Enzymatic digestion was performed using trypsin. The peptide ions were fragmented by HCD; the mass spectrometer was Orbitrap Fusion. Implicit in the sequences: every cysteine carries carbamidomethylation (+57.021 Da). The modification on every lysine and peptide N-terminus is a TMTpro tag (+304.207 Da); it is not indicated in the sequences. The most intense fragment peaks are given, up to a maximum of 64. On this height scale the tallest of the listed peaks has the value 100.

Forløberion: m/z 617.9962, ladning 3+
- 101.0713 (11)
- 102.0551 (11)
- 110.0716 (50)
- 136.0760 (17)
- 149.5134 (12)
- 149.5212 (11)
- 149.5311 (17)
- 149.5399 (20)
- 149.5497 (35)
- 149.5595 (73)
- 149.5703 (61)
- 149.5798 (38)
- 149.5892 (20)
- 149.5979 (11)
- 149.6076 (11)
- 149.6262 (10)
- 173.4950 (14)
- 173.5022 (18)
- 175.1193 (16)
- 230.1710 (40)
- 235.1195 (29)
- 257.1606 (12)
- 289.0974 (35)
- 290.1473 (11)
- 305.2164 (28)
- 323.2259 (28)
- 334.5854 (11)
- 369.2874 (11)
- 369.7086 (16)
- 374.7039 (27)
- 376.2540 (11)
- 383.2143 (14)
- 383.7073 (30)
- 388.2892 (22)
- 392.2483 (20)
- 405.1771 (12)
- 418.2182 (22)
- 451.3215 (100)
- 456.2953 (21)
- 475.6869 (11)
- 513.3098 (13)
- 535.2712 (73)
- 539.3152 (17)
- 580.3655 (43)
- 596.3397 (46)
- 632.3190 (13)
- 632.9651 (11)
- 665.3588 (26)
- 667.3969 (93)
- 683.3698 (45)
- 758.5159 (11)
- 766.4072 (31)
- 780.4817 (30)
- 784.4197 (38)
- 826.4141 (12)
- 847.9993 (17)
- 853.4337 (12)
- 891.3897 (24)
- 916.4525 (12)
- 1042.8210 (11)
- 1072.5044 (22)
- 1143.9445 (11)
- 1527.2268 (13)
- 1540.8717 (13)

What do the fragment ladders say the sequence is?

Precursor (3+) at m/z 617.9962: neutral mass 1850.967 Da.

From the C-terminus, the y series, with water plus one proton (19.018) as its origin:
y1 451.3215: +432.3037 = K(+304.21)
y2 580.3655: +129.0440 = E
y3 667.3969: +87.0314 = S
y4 780.4817: +113.0848 = L/I
Going from the last y ion to the whole peptide (MH+): 1071.49 = a gap that this step does not resolve

Here is the b series, read from the N-terminus and starting from a proton (1.007):
b1 392.2483: +391.2410 = S with the terminal +304.21
b2 539.3152: +147.0669 = F
b3 596.3397: +57.0245 = G
b4 683.3698: +87.0301 = S
b5 784.4197: +101.0499 = T
b7 1072.5044: +288.0847 = maybe C(+57.02) + Q; order not shown

What the steps support is SFGST[gap 288.0847]LSEK; they leave the rest open. Each L may be isoleucine.

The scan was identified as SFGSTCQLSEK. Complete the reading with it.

The gap of 288.0847 is C[Carbamidomethyl]Q, calculated 288.089.
Peptide mass: 1850.969 Da (calculated).

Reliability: 99%
Fragment assignments: 101.07 [immonium Q]; 102.06 [immonium E]; 305.22 [intact tag]; 392.25 [b1]; 451.32 [y1]; 539.32 [b2]; 580.37 [y2]; 596.34 [b3]; 665.36 [b4-H2O]; 667.40 [y3]; 683.37 [b4]; 766.41 [b5-H2O]; 780.48 [y4]; 784.42 [b5]; 1072.50 [b7]